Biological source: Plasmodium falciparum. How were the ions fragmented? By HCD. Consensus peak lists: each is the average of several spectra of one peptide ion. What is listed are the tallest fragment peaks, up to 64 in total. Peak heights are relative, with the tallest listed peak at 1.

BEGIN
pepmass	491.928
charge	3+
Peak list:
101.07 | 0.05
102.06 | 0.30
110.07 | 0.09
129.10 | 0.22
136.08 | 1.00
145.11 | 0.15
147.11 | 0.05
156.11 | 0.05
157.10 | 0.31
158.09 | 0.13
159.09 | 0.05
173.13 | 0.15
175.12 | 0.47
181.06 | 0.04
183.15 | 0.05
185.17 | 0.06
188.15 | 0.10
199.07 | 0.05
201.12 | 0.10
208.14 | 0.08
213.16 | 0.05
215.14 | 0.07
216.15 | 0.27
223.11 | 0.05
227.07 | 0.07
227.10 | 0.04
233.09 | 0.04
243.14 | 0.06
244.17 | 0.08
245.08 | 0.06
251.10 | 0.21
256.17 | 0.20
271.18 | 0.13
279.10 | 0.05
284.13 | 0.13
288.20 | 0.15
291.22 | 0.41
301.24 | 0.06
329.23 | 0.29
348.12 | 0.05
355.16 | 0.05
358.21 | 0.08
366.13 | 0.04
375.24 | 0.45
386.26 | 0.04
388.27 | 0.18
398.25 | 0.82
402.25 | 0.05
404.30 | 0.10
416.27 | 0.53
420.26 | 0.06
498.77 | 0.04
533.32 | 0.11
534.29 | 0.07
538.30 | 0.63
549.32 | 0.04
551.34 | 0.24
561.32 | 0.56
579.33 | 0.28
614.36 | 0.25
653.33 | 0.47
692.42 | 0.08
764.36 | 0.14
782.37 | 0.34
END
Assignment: [+144.1021]-ALSYLEDYSLR
Confidence in the match: confident, 99%
Calculated monoisotopic mass: 1472.7633 Da
Intensity explained: 76%
Species: Plasmodium falciparum
Residues whose order the peaks leave open: none
Labelled peaks: 102.06: imm E, 136.08: imm Y, 145.11: cleaved tag, 158.09: y1-NH3, 173.13: internal LS-CO, 175.12: y1, 188.15: a1, 201.12: internal LS, 215.14: internal LE-CO, 216.15: b1, 223.11: internal SY-CO, 227.07: internal ED-H2O, 233.09: internal SY-H2O, 243.14: internal LE, 245.08: internal ED, 251.10: internal SY, 271.18: y2-NH3, 279.10: internal DY, 288.20: y2, 301.24: a2, 329.23: b2, 348.12: internal DYS-H2O, 358.21: y3-NH3, 366.13: internal DYS, 375.24: y3, 388.27: a3, 398.25: b3-H2O, 416.27: b3, 538.30: y4, 551.34: a4, 561.32: b4-H2O, 579.33: b4, 653.33: y5, 692.42: b5, 764.36: y6-H2O, 782.37: y6